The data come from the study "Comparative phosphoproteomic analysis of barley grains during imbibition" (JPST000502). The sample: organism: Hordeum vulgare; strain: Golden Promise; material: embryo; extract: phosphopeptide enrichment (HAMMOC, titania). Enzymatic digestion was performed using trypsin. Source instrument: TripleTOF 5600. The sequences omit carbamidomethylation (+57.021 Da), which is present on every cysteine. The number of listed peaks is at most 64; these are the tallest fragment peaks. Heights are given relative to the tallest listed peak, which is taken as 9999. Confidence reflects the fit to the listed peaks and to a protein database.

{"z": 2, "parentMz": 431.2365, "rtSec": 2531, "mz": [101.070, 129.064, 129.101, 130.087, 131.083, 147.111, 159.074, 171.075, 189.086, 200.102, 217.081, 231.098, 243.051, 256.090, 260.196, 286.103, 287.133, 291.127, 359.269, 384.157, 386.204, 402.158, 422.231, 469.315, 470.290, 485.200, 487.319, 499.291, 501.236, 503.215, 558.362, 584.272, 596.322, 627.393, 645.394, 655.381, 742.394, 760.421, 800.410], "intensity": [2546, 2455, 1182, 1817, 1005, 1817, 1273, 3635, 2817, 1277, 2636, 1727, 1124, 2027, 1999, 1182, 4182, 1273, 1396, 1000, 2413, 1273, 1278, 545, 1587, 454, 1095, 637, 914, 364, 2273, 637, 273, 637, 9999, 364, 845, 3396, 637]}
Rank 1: TDSAQVLK
Est. probability: 0.99
Formula: C36H64N10O14 | Theoretical neutral mass: 860.4603 Da | Matched intensity: 70% | Residues the ladder does not order: none
Matched peaks: 101.070 is imm(Q); 129.101 is y1-H2O; 130.087 is y1-NH3; 147.111 is y1; 189.086 is a2; 200.102 is internal AQ; 217.081 is b2; 260.196 is y2; 286.103 is b3-H2O; 287.133 is internal SAQ; 359.269 is y3; 386.204 is internal SAQV; 422.231 is precursor-H2O++; 469.315 is y4-H2O; 470.290 is y4-NH3; 485.200 is b5-H2O; 487.319 is y4; 503.215 is b5; 558.362 is y5; 584.272 is b6-H2O; 627.393 is y6-H2O; 645.394 is y6; 760.421 is y7